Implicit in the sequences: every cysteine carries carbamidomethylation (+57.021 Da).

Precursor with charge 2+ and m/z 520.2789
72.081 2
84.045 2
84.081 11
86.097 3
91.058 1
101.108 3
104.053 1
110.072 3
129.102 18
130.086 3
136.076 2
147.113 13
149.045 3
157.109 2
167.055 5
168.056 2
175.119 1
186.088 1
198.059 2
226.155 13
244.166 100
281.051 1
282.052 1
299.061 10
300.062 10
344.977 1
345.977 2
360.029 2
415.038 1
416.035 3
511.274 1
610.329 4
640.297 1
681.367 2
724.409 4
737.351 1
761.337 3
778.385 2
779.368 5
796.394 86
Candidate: RPGGIEADPK, 0.90
PTMs: none; Mass error: -2.5 ppm; Order not fixed by the main ion series: R1-E6
Interpreted peaks:
mz,ion
84.045,imm E-H2O
84.081,imm K-NH3
86.097,imm L/I
101.108,imm K
129.102,y1-H2O
130.086,y1-NH3
147.113,y1
226.155,y2-H2O
244.166,y2
511.274,precursor-H2O++
610.329,b6
681.367,b7
778.385,b8-H2O
779.368,b8-NH3
796.394,b8

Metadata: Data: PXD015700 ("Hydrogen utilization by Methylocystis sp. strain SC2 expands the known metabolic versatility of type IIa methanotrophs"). The origin of the sample is Methylocystis hydrogenophila. Conditions of this sample: strain: SC2; material: cells. Proteins were proteolysed with trypsin. Data acquired on Q Exactive.